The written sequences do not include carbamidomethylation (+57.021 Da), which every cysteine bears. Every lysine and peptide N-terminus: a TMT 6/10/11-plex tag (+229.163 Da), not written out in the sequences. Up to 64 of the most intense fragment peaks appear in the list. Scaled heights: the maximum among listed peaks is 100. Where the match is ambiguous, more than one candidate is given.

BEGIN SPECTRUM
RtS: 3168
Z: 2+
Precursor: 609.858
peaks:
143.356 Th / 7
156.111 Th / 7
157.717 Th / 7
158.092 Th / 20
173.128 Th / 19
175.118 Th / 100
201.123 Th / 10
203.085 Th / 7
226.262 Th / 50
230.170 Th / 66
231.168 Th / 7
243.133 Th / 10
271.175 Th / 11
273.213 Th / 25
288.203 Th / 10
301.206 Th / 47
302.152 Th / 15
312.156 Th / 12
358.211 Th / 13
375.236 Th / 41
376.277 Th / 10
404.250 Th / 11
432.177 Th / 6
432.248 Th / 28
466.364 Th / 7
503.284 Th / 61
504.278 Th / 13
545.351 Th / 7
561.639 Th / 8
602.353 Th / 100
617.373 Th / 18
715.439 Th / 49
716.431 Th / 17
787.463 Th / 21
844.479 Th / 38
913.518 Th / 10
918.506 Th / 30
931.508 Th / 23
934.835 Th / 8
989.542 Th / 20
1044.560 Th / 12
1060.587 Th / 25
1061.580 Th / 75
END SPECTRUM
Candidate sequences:
1. AMAVLESLR | 0.99
Modifications: only the fixed ones
Molecular formula: C50[13C]4H96N13[15N]O15S
Monoisotopic mass: 1217.7005 Da
Bonds covered: 8 of 8
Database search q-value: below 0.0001
Residues the ladder does not order: none
Fragment annotation: 175.118 [y1 +R]; 288.203 [y2 +L]; 375.236 [y3 +S]; 504.278 [y4 +E]; 716.431 [y6 +VL]; 787.463 [y7 +A]; 918.506 [y8 +M]; 301.206 [b1 +A]; 432.248 [b2 +M]; 503.284 [b3 +A]; 602.353 [b4 +V]; 715.439 [b5 +L]; 844.479 [b6 +E]; 931.508 [b7 +S]; 158.092 [y1-NH3]; 271.175 [y2-NH3]; 358.211 [y3-NH3]; 273.213 [a1]; 404.250 [a2]; 173.128 [internal-SL-CO]; 201.123 [internal-SL]; 203.085 [internal-MA]; 243.133 [internal-LE]; 302.152 [internal-MAV]; 230.170 [cleaved tag]

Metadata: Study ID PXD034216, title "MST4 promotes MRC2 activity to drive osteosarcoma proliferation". The sample was obtained from Homo sapiens. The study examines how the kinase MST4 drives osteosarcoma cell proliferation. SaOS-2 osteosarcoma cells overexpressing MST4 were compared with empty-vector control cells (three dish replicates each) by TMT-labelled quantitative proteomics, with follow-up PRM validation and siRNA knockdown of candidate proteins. Recorded for this sample: strain: SaOS-2; material: osteosarcoma cells; tmt mix: MST4 overexpression and empty vector control, three replicates each. Digestion of the proteins employed trypsin. Instrument and fragmentation method: Orbitrap Fusion, HCD.